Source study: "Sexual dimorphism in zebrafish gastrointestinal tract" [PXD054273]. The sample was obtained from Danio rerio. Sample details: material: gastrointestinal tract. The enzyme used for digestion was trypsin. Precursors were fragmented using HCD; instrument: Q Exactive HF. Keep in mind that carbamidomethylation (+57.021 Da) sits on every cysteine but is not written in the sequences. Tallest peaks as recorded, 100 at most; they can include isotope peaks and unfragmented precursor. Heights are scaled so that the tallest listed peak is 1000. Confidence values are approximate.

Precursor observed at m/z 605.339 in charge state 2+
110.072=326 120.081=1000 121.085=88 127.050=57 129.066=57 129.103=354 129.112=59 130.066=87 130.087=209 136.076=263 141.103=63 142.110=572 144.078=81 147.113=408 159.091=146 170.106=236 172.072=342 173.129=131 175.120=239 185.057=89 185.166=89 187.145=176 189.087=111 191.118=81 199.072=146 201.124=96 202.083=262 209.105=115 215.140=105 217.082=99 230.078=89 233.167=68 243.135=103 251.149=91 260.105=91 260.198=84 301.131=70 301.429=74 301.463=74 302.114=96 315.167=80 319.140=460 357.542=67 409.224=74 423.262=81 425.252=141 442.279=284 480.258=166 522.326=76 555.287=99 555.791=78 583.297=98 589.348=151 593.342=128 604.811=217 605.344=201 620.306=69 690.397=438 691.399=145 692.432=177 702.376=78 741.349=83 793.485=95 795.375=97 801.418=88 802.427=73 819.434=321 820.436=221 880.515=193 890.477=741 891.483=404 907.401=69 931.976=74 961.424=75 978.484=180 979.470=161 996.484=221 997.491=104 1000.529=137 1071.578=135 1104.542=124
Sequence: ESLSTGLVYLK
Posterior probability: 99%
Modified residues: none
Chemical formula: C55H92N12O18
Monoisotopic mass: 1208.6653 Da
Neutral mass: 1208.663 Da
Order not fixed by the main ion series: E1-S2, G6-L7
Marked peaks: 147.113 = y_1; 260.198 = y_2; 423.262 = y_3; 522.326 = y_4; 692.432 = y_6; 793.485 = y_7; 880.515 = y_8; 217.082 = b_2; 129.103 = y_1-H2O; 130.087 = y_1-NH3; 199.072 = b_2-H2O; 189.087 = a_2; 605.344 = precursor²⁺; 136.076 = imm. Y